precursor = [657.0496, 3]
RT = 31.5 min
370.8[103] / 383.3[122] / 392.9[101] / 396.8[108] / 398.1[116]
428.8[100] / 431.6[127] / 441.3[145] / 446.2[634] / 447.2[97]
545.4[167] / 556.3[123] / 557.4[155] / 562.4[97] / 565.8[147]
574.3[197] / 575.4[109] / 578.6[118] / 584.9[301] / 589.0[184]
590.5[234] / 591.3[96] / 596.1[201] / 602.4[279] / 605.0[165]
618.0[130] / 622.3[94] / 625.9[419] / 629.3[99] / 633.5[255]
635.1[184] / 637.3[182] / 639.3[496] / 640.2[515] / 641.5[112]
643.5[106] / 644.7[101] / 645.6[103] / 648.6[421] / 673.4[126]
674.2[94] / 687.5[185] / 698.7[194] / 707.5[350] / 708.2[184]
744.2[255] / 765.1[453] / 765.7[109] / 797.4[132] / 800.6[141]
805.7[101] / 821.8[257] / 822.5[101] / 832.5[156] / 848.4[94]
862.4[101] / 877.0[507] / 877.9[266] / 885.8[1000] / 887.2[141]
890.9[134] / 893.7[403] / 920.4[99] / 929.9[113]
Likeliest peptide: AKQIDKIQLEEVKPSSR
Conf.: confident, 99%
Mods: none; Intensity explained: 28%; Bond coverage: 9 of 16; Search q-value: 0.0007; Precursor neutral mass: 1968.127 Da
Fragment matches: {"446.2": "y4", "574.3": "y5", "673.4": "y6", "643.5": "y11++", "707.5": "y12++", "765.1": "y13++", "821.8": "y14++", "885.8": "y15++", "441.3": "b4", "797.4": "b7", "556.3": "b5 or y5-H2O", "447.2": "y4 isotope"}

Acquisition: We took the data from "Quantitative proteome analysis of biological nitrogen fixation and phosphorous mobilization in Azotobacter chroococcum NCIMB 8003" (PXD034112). enzyme=trypsin. Fragmentation: CID; instrument: Orbitrap Fusion. Fragment tolerance: 0.5 m/z.